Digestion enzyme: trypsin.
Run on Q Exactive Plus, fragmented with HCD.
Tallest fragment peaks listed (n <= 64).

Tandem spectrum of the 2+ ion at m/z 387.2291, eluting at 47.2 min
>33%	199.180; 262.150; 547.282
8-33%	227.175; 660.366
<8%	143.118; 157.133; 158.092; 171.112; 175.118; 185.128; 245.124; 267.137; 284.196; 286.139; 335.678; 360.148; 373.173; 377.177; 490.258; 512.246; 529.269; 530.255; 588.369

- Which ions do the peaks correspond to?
  143.118,internal IG-28
158.092,y1-17
171.112,internal IG
175.118,y1
199.180,a2
227.175,b2
245.124,y2-17
262.150,y2
284.196,b3
286.139,internal GLD
360.148,y3-17
373.173,internal GLDS
377.177,y3
490.258,y4
529.269,y5-18
530.255,y5-17
547.282,y5
660.366,y6

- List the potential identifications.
  LIGLDSR
Conf.: 0.99

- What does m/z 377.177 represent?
  Peak at m/z 377.177, assigned y3: the last 3 residues (DSR), charge 1+.

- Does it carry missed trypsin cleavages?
  Count: 0.

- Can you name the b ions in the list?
  b2 and b3.